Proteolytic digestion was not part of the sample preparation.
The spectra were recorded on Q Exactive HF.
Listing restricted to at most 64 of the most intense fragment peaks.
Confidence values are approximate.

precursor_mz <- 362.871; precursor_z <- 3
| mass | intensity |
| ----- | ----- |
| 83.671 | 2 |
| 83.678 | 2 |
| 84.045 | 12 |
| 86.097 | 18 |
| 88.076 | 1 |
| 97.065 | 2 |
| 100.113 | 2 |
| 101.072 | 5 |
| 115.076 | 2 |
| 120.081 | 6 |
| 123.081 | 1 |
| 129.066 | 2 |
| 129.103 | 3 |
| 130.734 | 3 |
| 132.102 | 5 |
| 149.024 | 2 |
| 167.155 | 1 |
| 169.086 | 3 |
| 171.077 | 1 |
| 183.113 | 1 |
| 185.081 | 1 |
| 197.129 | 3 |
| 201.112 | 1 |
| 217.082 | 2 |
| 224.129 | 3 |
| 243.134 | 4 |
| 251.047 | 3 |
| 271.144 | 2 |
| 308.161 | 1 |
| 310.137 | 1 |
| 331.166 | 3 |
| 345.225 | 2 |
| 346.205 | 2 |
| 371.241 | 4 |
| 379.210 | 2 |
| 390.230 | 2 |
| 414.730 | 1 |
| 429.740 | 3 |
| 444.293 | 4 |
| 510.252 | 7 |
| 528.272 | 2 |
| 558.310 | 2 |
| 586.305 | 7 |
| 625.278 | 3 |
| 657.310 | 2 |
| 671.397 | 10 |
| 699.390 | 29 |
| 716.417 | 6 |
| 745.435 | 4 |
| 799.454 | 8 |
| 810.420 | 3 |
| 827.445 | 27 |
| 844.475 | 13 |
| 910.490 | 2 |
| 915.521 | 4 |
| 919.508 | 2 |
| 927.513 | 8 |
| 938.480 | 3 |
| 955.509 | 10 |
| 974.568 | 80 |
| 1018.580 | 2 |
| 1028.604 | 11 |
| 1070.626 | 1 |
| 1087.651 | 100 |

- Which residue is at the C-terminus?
  Leucine or isoleucine, written L/I.

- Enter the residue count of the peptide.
  9 residues.

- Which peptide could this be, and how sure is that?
  1) RRDSALQQL | good

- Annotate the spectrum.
  y1 = 132.102 | b5 = 586.305 | b6 = 699.390 | b7 = 827.445 | b8 = 955.509 | y2-NH3 = 243.134 | b7-NH3 = 810.420 | b8-NH3 = 938.480 | a5 = 558.310 | a6 = 671.397 | a7 = 799.454 | a8 = 927.513 | Imm-Q-NH3 = 84.045 | Imm-L/I = 86.097 | Imm-Q = 101.072

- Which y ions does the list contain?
  y1.

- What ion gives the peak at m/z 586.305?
  At m/z 586.305: b5, corresponding to the first 5 residues (RRDSA), charge 1+.